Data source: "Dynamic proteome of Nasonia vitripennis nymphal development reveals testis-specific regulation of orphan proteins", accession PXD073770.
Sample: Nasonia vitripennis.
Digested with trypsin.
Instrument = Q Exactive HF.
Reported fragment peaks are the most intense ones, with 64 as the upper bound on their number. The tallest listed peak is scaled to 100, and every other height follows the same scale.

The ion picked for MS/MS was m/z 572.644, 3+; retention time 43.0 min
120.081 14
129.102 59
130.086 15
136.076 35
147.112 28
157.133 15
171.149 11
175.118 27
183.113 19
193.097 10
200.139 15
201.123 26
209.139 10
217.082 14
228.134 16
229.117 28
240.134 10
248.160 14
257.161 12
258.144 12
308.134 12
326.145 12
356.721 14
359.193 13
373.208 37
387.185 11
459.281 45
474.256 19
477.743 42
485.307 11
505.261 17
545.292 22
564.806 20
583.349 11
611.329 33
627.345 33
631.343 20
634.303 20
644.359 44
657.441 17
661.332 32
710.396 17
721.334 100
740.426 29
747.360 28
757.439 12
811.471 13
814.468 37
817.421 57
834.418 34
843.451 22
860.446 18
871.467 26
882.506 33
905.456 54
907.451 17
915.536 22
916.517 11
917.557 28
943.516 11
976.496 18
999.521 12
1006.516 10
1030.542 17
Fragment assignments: 147.112 = y1, 248.160 = y2, 505.261 = y4, 634.303 = y5, 721.334 = y6, 834.418 = y7, 905.456 = y8, 976.496 = y9, 545.292 = y10^2, 627.345 = b6, 740.426 = b7, 811.471 = b8, 882.506 = b9, 129.102 = y1-H2O, 130.086 = y1-NH3, 359.193 = y3-NH3
Candidates, best first:
1. LKDVGNIAAISEEQTK - firm, 99%
Formula: C73H126N20O27
Calculated monoisotopic mass: 1714.9101 Da
Bond coverage: 9 of 15
From protein: G domain-containing protein (107980959, A0A7M7J2Y3)
Organism: Nasonia vitripennis
Probable second peptide in the scan: LDTGLVATPEK, charge 2, m/z 572.32; its peaks: 229.117 = b2, 373.208 = y3, 387.185 = b4, 474.256 = y4, 644.359 = y6, 757.439 = y7, 814.468 = y8, 1030.542 = y10